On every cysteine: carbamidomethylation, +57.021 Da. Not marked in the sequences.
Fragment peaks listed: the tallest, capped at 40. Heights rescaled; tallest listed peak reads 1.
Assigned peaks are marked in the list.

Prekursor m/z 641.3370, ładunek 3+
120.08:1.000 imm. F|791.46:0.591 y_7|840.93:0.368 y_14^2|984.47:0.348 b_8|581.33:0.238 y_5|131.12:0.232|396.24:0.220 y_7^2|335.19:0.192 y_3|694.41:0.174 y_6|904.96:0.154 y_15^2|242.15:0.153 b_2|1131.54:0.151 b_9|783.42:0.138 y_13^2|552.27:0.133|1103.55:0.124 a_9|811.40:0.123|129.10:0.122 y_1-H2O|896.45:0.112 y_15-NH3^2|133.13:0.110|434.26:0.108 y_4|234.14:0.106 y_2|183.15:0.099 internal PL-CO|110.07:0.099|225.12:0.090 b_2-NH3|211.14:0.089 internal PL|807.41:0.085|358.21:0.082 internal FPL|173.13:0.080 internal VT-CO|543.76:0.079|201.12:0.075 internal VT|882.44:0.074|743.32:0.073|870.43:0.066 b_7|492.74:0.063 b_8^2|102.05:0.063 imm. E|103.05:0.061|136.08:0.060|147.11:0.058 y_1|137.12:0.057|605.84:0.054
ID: LQDLRDENFPLFVTSK (0.99)
Calculated monoisotopic mass: 1920.9945 Da; Error: -2.8 ppm; Intensity explained: 80%; Bonds covered: 12 of 15; Protein match: TPR and ankyrin repeat-containing protein 1 (TRANK1, O15050); Species: Homo sapiens; Neutral mass: 1920.989 Da

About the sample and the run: Source species: Homo sapiens. Experimental condition: extract: whole proteome; method: triplex SILAC (light/medium/heavy), basic reversed-phase fractionation, Q Exactive; silac mix: light lenalidomide 1 uM, medium lenalidomide 10 uM, heavy DMSO; fraction: 15. The protease here was trypsin. Which fragmentation method? HCD.